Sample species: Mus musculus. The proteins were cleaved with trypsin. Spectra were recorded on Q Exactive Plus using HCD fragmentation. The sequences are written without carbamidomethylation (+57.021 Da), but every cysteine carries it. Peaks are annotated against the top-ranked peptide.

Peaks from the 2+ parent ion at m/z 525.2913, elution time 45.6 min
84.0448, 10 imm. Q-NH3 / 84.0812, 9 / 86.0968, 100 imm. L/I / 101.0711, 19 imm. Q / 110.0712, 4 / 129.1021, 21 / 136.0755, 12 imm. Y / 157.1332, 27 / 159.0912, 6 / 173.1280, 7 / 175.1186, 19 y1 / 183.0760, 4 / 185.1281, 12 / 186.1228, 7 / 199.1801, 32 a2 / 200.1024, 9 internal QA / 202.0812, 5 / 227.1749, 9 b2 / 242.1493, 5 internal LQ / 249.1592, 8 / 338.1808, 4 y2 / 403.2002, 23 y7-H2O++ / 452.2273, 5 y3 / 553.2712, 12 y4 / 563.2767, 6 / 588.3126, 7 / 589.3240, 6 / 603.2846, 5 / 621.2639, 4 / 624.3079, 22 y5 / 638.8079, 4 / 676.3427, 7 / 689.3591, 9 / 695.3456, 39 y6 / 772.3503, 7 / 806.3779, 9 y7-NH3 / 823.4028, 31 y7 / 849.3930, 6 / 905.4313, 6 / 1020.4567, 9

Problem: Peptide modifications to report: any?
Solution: No, there is none to report.

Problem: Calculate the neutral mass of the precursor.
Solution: Multiplying (m/z − 1.00728) by 2 gives a neutral mass of 1048.568 Da.

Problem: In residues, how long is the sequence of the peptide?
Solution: Peptide length = 9 residues.

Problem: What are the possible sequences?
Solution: LLQAATNYR [confident]

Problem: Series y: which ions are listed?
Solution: y1, y2, y3, y4, y5, y6 and y7.